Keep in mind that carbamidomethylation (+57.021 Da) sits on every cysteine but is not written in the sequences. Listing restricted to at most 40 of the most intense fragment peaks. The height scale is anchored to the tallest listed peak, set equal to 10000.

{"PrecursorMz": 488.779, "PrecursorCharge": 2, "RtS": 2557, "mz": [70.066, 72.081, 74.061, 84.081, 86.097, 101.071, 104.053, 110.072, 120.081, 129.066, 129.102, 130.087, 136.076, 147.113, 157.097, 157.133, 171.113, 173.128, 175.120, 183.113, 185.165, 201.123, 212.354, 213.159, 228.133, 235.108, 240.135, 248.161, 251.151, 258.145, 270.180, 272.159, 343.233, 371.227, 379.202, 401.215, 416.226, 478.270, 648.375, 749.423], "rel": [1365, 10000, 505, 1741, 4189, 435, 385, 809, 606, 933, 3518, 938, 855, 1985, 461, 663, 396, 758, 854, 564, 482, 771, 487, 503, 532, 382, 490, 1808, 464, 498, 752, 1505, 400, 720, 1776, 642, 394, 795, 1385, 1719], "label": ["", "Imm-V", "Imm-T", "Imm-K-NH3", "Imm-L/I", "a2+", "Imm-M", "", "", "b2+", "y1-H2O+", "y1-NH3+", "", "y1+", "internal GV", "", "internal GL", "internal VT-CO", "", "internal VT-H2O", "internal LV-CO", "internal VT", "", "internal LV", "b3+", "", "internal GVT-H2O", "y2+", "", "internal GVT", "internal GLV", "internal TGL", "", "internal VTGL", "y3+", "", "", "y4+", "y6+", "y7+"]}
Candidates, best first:
* AGVTGLVMTK	99%
Elemental formula: C42H77N11O13S
Calculated monoisotopic mass: 975.5423 Da
Cleavages seen: 7 of 9
Source protein: Signal recognition particle receptor FtsY (ftsY, N0B9F5)
Residues the ladder does not order: A1-G2, G5-L6

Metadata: Organism(s): Hyphomicrobium sp. MC8b. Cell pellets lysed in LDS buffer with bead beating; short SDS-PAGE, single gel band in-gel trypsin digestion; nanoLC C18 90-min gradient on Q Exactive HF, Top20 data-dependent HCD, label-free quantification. Experimental condition: strain: MC8b; material: cells; medium: mineral minimal medium; time: exponential phase; genome: PRJEB40967. Proteins were digested with trypsin. Instrument | Q Exactive HF.